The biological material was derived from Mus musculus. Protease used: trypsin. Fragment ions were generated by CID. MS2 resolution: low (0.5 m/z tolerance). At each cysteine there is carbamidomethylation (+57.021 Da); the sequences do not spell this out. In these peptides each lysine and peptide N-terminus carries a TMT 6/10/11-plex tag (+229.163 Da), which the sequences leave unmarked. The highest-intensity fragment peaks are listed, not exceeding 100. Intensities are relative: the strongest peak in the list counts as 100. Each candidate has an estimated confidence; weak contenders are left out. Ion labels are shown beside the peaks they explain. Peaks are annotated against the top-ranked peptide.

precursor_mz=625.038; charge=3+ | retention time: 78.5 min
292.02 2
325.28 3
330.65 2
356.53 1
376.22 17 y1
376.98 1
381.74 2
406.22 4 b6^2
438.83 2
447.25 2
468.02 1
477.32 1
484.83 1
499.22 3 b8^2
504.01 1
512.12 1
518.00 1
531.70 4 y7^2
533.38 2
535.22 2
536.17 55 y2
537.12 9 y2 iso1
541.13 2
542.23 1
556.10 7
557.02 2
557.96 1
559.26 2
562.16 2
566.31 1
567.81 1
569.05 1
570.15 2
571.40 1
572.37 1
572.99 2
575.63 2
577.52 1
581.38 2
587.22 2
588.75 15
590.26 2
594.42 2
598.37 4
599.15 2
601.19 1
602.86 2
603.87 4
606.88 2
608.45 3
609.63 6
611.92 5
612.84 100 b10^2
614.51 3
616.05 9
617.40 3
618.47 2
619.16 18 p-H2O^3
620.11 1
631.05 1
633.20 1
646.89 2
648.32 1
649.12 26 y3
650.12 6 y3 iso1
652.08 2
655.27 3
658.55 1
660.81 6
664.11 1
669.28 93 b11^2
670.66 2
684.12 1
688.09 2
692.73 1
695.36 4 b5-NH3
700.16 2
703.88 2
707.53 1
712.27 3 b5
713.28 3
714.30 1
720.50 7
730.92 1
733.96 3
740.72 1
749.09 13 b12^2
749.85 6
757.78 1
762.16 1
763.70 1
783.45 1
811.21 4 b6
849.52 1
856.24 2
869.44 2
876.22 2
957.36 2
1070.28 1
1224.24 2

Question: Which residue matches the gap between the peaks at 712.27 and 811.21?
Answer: Gap of 98.94 observed, consistent with residue mass 99.07 for valine (V).

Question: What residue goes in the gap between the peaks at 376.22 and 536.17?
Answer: The residue matching the gap of 159.95 is cysteine (C) with carbamidomethylation, residue mass 160.03.

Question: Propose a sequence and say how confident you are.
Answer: AANILVGENLICK
ID confidence: 0.99